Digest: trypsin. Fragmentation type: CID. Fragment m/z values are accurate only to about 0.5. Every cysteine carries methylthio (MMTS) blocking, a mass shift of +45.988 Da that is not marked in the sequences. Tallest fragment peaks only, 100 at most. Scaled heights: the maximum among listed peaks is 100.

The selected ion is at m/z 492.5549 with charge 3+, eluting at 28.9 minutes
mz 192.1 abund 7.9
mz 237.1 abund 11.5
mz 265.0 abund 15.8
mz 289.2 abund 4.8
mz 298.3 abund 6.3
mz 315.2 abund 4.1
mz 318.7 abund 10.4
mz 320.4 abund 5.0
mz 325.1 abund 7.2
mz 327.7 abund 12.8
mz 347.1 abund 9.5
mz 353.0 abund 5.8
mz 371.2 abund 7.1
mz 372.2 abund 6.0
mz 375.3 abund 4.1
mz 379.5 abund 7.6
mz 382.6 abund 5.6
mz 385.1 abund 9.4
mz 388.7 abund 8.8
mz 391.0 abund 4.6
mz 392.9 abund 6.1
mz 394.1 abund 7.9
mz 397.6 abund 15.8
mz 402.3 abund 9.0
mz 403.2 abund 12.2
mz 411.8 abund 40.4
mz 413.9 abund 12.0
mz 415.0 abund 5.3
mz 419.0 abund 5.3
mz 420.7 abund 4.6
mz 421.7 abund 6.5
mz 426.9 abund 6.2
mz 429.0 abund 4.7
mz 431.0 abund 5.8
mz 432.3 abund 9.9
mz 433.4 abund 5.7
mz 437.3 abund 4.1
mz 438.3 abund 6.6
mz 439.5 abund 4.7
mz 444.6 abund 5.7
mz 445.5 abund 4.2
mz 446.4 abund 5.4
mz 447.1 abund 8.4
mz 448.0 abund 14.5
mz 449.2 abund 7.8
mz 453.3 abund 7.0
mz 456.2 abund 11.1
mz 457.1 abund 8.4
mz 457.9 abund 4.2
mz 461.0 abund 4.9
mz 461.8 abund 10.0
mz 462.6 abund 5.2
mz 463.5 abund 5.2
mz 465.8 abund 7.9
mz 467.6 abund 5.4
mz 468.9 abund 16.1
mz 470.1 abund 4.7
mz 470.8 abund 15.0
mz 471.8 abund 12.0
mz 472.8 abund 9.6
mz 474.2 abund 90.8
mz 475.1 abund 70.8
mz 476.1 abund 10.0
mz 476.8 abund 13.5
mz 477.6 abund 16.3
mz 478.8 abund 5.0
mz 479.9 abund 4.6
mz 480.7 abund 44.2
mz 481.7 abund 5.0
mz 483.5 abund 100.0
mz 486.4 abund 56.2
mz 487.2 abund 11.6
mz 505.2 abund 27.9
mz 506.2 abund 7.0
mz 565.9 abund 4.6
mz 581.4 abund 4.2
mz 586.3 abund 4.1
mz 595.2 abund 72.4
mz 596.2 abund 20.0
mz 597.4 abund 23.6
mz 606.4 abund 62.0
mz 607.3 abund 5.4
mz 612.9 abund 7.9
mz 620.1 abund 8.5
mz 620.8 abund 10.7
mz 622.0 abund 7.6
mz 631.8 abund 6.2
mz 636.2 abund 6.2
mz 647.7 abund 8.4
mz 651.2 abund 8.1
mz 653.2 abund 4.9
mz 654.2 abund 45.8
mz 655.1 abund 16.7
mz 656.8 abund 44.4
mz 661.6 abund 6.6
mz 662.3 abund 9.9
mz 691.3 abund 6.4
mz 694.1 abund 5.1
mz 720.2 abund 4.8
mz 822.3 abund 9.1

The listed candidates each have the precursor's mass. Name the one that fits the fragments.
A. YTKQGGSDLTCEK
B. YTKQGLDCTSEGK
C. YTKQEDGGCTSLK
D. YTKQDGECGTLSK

Final answer: D, YTKQDGECGTLSK.

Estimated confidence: 0.99
Peak labels:
y4: 448.0
y5: 505.2
y6: 654.2
y6(2+): 327.7
y11(2+): 606.4
y12(2+): 656.8
b2: 265.0
b7: 822.3
b7(2+): 411.8
b8(2+): 486.4
a2: 237.1
b5(2+) or y6-H2O(2+): 318.7
y3 or b6(2+): 347.1
y5 iso1: 506.2
y6 iso1: 655.1